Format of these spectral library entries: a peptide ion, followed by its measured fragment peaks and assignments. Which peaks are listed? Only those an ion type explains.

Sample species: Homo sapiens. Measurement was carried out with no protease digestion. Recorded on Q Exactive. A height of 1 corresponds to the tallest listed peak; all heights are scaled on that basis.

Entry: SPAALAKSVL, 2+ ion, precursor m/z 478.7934
• 869.544 : 1.00 [y9]
• 807.471 : 0.24 [b9-H2O]
• 772.493 : 0.76 [y8]
• 708.401 : 0.25 [b8-H2O]
• 701.456 : 0.62 [y7]
• 630.420 : 0.45 [y6]
• 552.349 : 0.18 [int(PAALAK)]
• 517.333 : 0.60 [y5]
• 511.285 : 0.19 [b6]
• 499.326 : 0.20 [y5-H2O]
• 446.297 : 0.30 [y4]
• 440.250 : 0.18 [b5]
• 327.203 : 0.17 [int(AALA)]
• 327.166 : 0.44 [b4]
• 256.129 : 0.62 [b3]
• 238.118 : 0.16 [b3-H2O]
• 200.139 : 0.23 [int(AK)]
• 185.092 : 0.80 [b2]
• 169.097 : 0.26 [int(PA)]
• 157.097 : 0.84 [a2]
• 141.102 : 0.18 [int(PA-CO)]
• 132.102 : 0.63 [y1]
Conf.: 0.99

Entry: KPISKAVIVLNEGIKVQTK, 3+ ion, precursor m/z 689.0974
• 2065.271 : 1.00 [prec]
• 1937.173 : 0.36 [y18]
• 1920.155 : 0.04 [y18-NH3]
• 1919.180 : 0.03 [b18]
• 1818.113 : 0.05 [b17]
• 1727.039 : 0.14 [y16]
• 1511.919 : 0.07 [y14]
• 1349.824 : 0.02 [b13]
• 1341.810 : 0.04 [y12]
• 1228.729 : 0.10 [y11]
• 1129.655 : 0.23 [y10]
• 1112.635 : 0.02 [y10-NH3]
• 1049.708 : 0.08 [b10]
• 1016.575 : 0.30 [y9]
• 999.549 : 0.05 [y9-NH3]
• 969.099 : 0.10 [y18++]
• 936.626 : 0.15 [b9]
• 920.575 : 0.03 [y17++]
• 908.631 : 0.08 [a9]
• 902.526 : 0.10 [y8]
• 837.555 : 0.14 [b8]
• 809.563 : 0.07 [a8]
• 773.489 : 0.21 [y7]
• 724.474 : 0.05 [b7]
• 716.466 : 0.03 [y6]
• 603.381 : 0.06 [y5]
• 475.287 : 0.06 [y4]
• 376.220 : 0.02 [y3]
• 339.238 : 0.03 [b3]
• 321.228 : 0.03 [b3-H2O]
• 248.161 : 0.04 [y2]
• 226.155 : 0.03 [b2]
• 129.102 : 0.07 [y1-H2O]
Conf.: 0.99

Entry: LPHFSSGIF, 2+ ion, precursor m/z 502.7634
• 839.440 : 0.32 [b8]
• 821.433 : 0.06 [b8-H2O]
• 811.444 : 0.35 [a8]
• 726.354 : 0.68 [b7]
• 708.346 : 0.28 [b7-H2O]
• 698.362 : 0.17 [a7]
• 613.275 : 0.11 [int(PHFSSG)]
• 582.308 : 0.07 [b5]
• 495.271 : 0.06 [b4]
• 469.217 : 0.04 [int(PHFS)]
• 382.188 : 0.03 [int(PHF)]
• 348.202 : 0.08 [b3]
• 330.193 : 0.04 [b3-H2O]
• 285.134 : 0.08 [int(HF)]
• 235.120 : 0.09 [int(PH)]
• 211.144 : 0.03 [b2]
• 183.149 : 0.05 [a2]
• 166.086 : 1.00 [y1]
Conf.: 0.99

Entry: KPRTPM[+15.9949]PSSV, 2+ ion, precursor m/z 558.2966
• 998.505 : 0.42 [b9]
• 987.489 : 0.57 [y9]
• 980.499 : 0.41 [b9-H2O]
• 934.510 : 0.27 [b9-CH4SO]
• 923.499 : 0.28 [y9-CH4SO]
• 911.479 : 0.75 [b8]
• 893.468 : 0.21 [b8-H2O]
• 847.479 : 0.32 [b8-CH4SO]
• 824.444 : 0.15 [b7]
• 727.392 : 1.00 [b6]
• 710.361 : 0.12 [b6-NH3]
• 663.392 : 0.33 [b6-CH4SO]
• 389.203 : 0.42 [y4]
• 205.118 : 0.18 [y2]
Conf.: 0.99

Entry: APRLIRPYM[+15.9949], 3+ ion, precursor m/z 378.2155
• 1061.590 : 0.37 [y8]
• 997.594 : 1.00 [y8-CH4SO]
• 967.583 : 0.26 [b8]
• 939.587 : 0.47 [a8]
• 900.545 : 0.03 [y7-CH4SO]
• 744.439 : 0.01 [y6-CH4SO]
• 707.464 : 0.09 [b6]
• 582.271 : 0.03 [y4]
• 518.271 : 0.04 [y4-CH4SO]
• 438.283 : 0.02 [b4]
• 426.169 : 0.01 [y3]
• 402.764 : 0.03 [b7++]
• 362.171 : 0.01 [y3-CH4SO]
• 329.117 : 0.01 [y2]
• 166.053 : 0.05 [y1]
• 136.076 : 0.02 [imm. Y]
Conf.: 0.99